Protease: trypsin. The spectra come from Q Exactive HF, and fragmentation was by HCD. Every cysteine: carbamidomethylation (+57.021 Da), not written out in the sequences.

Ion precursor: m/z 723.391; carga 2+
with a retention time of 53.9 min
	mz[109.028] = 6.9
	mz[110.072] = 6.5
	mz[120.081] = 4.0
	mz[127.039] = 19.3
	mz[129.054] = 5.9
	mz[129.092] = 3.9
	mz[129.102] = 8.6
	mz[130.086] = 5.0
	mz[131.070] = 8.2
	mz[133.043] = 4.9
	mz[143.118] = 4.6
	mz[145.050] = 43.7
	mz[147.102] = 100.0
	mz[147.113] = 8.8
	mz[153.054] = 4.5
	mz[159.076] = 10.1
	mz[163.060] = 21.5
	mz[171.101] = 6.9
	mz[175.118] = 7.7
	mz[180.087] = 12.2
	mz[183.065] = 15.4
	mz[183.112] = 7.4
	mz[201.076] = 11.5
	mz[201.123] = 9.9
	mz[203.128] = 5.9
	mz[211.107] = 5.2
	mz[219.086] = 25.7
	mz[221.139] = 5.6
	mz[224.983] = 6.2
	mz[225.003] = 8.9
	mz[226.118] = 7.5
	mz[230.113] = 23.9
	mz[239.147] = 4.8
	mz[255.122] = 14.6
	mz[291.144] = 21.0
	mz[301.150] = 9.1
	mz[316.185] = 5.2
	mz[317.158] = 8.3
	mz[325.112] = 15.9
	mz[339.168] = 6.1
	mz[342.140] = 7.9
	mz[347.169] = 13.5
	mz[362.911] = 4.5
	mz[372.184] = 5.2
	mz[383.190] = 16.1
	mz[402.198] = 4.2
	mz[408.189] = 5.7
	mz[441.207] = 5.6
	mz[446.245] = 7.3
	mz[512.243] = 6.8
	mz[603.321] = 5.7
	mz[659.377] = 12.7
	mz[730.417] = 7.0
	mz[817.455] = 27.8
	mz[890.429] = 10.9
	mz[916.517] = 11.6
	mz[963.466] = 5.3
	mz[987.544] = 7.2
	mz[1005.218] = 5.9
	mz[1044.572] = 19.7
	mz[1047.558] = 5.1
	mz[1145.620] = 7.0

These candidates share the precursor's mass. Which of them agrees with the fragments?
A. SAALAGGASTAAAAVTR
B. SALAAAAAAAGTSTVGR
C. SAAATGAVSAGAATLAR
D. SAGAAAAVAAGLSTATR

Answer: C, SAAATGAVSAGAATLAR. For the b and y ions, the match counts are 4 for A, 2 for B, 12 for C and 2 for D.

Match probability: 99%
Ion assignments: 175.118 y1 | 659.377 y7 | 730.417 y8 | 817.455 y9 | 916.517 y10 | 987.544 y11 | 1044.572 y12 | 1145.620 y13 | 159.076 b2 | 230.113 b3 | 301.150 b4 | 402.198 b5 | 441.207 b6-H2O | 512.243 b7-H2O